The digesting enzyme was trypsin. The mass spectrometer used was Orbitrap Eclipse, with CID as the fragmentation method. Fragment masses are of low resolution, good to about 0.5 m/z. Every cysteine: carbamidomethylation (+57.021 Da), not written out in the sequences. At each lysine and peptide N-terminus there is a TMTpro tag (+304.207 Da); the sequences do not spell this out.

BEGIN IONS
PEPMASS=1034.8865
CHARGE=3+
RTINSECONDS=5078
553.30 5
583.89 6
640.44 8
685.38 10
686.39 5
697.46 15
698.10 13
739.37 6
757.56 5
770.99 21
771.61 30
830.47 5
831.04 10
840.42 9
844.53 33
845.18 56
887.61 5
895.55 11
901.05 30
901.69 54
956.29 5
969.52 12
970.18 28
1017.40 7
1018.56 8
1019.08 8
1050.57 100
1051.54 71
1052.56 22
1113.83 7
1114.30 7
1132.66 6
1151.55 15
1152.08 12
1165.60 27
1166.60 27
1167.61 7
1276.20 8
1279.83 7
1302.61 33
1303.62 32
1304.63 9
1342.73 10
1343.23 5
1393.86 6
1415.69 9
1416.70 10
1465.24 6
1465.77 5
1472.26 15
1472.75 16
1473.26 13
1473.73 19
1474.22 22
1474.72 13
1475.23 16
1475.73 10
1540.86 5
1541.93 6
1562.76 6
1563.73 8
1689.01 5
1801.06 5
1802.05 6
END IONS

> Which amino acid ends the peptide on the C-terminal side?
The residue is arginine (R).

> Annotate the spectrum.
553.30 y4 | 640.44 b6++ | 685.38 b12+++ | 697.46 b7++ | 739.37 y6 | 770.99 b8++ | 840.42 y7 | 844.53 b9++ | 901.05 b10++ | 1018.56 b12-NH3++ or b12-H2O++ | 1050.57 y9 | 1051.54 y9 iso1 | 1165.60 y10 | 1166.60 b5 | 1167.61 b5 iso1 | 1279.83 b6 | 1302.61 y11 | 1303.62 y11 iso1 | 1393.86 b7 | 1415.69 y12 | 1465.24 b20++ | 1540.86 b8 | 1541.93 b8 iso1 | 1562.76 y13 | 1801.06 b10 | 1802.05 b10 iso1

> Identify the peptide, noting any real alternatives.
DKTVNINFFIHDPITGEQYSR - 99%

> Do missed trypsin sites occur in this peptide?
1 (after K2).

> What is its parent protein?
Glutamine synthetase (KY5_2186, A0A291Q6Z0), residues 83 to 103.

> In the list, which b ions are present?
b5, b6, b7, b8, b9, b10, b12 and b20.